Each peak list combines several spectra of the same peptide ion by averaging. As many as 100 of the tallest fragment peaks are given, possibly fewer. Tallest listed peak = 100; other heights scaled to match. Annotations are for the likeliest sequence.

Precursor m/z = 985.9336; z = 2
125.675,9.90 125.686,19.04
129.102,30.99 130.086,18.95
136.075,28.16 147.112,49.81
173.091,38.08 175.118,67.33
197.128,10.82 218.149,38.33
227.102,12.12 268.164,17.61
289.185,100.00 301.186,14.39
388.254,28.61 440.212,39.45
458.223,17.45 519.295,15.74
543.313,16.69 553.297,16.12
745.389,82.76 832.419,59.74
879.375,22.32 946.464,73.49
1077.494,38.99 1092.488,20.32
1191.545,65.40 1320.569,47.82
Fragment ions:
- y_1 +K, 147.112
- y_2 +A, 218.149
- y_3 +A, 289.185
- y_4 +V, 388.254
- y_5 +M, 519.295
- y_7 +PE, 745.389
- y_8 +S, 832.419
- y_9 +N, 946.464
- y_10 +M, 1077.494
- y_11 +N, 1191.545
- b_2 +AT, 173.091
- b_5 +IDG, 458.223
- y_1-18, 129.102
- y_1-17, 130.086
- b_3-18, 268.164
- b_5-18, 440.212
- b_6-18, 553.297
- internal PE, 227.102
Putative IDs:
1) ATIDGLE(+79.97)NMNSPEMVAAK (99%)
Mods: phosphorylation on E7
Elemental formula: C78H132N21O32PS2
Monoisotopic mass: 1969.8526 Da
Explained intensity: 74%
Cleavages seen: 12 of 17
From protein: Small ribosomal subunit protein uS5 (rpsE, P0A7W1)
Position in protein: 139-156
Species: Escherichia coli

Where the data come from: Sample origin: Escherichia coli. Frag. method: HCD.